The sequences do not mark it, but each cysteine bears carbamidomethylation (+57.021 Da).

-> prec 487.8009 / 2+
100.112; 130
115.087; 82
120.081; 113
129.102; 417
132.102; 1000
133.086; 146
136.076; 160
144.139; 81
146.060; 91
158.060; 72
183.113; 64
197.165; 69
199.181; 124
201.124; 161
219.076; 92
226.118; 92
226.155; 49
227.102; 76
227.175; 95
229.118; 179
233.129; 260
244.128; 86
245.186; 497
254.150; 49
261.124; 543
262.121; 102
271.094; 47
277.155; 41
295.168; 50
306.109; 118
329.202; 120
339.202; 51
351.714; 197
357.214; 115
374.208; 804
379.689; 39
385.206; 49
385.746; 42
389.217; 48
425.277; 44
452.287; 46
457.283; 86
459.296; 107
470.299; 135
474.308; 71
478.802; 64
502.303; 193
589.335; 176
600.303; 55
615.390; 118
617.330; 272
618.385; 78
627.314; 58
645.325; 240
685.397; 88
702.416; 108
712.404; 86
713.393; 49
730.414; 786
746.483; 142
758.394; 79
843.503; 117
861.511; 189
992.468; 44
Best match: IDKPYLLL (0.99)
Calculated monoisotopic mass: 973.5848 Da | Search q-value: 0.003 | Organism: Homo sapiens | Neutral mass: 973.587 Da | Order not shown by the fragments: P4-Y5
Peak identities:
132.102	y1
136.076	imm. Y
201.124	a2
226.155	internal-KP
227.175	y2-H2O
229.118	b2
233.129	internal-PY-CO
244.128	internal-DK
245.186	y2
261.124	internal-PY
277.155	internal-YL
339.202	b3-H2O
357.214	b3
374.208	internal-PYL
389.217	internal-KPY
502.303	internal-KPYL
589.335	a5
600.303	b5-NH3
617.330	b5
618.385	y5
702.416	a6
712.404	b6-H2O
713.393	b6-NH3
730.414	b6
746.483	y6
843.503	b7
861.511	y7

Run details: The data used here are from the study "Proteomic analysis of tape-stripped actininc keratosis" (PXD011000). The sample was taken from Homo sapiens. The sample: material: skin stratum corneum (tape strip); clinical group: actinic keratosis lesion. The peptides result from digestion with trypsin. Tandem mass spectra were obtained on Q Exactive by means of HCD fragmentation.